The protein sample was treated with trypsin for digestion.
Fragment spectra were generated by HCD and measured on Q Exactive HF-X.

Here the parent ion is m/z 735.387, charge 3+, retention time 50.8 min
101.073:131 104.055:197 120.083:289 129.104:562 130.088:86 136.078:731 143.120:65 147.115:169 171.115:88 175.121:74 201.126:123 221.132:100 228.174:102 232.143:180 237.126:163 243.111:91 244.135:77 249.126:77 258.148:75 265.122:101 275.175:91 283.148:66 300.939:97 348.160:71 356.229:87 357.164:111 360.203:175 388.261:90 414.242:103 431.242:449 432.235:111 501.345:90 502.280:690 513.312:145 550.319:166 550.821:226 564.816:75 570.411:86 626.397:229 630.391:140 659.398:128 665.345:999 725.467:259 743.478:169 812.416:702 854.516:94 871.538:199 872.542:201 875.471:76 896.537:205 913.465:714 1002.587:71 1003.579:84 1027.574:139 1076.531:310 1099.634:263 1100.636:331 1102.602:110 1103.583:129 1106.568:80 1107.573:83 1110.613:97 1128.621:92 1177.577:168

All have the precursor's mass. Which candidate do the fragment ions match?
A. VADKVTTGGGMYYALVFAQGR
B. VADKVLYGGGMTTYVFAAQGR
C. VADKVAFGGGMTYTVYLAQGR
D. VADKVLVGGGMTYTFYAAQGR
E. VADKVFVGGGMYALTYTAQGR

Answer: D

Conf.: almost certain, 99%
Annotated peaks: 101.073 (imm. Q), 104.055 (imm. M), 120.083 (imm. F), 136.078 (imm. Y), 143.120 (a2), 171.115 (b2), 175.121 (y1), 221.132 (internal TF-CO), 232.143 (y2), 237.126 (internal TY-CO), 244.135 (internal DK), 249.126 (internal TF), 258.148 (a3), 265.122 (internal TY), 360.203 (y3), 414.242 (b4), 431.242 (y4), 502.280 (y5), 513.312 (b5), 564.816 (b12++), 626.397 (b6), 665.345 (y6), 725.467 (b7), 812.416 (y7), 896.537 (b10), 913.465 (y8), 1027.574 (b11), 1076.531 (y9), 1110.613 (b12-H2O), 1128.621 (b12), 1177.577 (y10)
Likely interfering peptide: VKQFGVSNQNPMQIELLQK (3+, m/z 734.41): 147.115 (y1), 228.174 (b2), 275.175 (y2), 388.261 (y3), 501.345 (y4), 630.391 (y5), 659.398 (b6), 743.478 (y6), 871.538 (y7), 1099.634 (y9)